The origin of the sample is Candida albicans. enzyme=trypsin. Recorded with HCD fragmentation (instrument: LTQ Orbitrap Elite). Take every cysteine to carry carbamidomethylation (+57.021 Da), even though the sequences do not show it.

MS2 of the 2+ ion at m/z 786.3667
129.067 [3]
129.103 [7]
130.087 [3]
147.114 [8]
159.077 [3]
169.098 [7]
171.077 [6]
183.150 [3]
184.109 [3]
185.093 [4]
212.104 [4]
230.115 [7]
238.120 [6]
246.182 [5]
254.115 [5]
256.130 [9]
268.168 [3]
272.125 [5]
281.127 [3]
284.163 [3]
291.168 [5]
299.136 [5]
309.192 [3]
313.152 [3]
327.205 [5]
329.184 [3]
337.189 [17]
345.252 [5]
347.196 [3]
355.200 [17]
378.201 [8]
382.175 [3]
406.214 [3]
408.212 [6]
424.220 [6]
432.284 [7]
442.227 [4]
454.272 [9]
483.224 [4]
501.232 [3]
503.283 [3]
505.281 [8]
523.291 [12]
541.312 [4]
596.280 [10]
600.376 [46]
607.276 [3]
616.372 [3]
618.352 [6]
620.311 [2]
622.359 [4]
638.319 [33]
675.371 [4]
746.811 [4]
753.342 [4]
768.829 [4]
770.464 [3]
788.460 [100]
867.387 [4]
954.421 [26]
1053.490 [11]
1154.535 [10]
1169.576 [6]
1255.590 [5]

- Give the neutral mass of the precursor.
  That works out to 1570.719 Da: (m/z − 1.00728) × 2.

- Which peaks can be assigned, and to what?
  129.067 is b2 | 129.103 is y1-H2O | 130.087 is y1-NH3 | 147.114 is y1 | 212.104 is b3-H2O | 230.115 is b3 | 291.168 is y3 | 299.136 is b4-H2O | 378.201 is y4 | 501.232 is b6-H2O | 620.311 is y6-H2O | 638.319 is y6 | 753.342 is y7 | 867.387 is y8 | 954.421 is y9 | 1053.490 is y10 | 1154.535 is y11 | 1255.590 is y12

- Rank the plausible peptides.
  AGTSTTVSNDPYSGSK
P(correct): 99%
Runners-up: none